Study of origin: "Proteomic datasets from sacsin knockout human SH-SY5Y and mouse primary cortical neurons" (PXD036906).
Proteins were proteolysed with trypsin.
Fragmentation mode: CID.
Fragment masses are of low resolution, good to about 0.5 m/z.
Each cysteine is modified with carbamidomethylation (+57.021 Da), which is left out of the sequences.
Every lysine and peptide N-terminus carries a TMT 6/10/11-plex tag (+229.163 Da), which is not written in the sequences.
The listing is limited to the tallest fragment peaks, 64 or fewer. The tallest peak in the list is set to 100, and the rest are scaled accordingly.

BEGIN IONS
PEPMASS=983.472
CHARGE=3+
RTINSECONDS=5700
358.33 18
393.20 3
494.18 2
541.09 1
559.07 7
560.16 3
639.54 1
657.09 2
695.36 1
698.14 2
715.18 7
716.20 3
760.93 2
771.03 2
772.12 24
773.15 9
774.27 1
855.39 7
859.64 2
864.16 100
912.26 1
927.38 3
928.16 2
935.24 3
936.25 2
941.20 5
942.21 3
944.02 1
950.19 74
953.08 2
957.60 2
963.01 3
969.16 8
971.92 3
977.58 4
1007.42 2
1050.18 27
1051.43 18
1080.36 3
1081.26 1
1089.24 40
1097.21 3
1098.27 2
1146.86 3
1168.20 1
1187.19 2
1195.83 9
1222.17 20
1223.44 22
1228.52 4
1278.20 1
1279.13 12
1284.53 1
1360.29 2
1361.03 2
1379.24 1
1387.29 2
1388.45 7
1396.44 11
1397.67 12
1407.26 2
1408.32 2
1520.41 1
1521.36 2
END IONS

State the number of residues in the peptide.
A total of 23 residues.

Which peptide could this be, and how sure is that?
YTYDYDGDGQLQSVAVNDRPTWR (0.99)

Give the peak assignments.
864.16 (y15++) | 950.19 (y17++) | 1089.24 (y19++ or b7-H2O) | 1050.18 (b6) | 772.12 (b4) | 1222.17 (b8) | 358.33 (y5++) | 1195.83 (b19++) | 773.15 (b4 iso1) | 715.18 (y5) | 559.07 (y4) | 560.16 (y4 iso1) | 716.20 (y5 iso1) | 935.24 (b5) | 657.09 (b3) | 936.25 (b5 iso1) | 698.14 (y5-NH3) | 1520.41 (b11)

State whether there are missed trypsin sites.
It has none.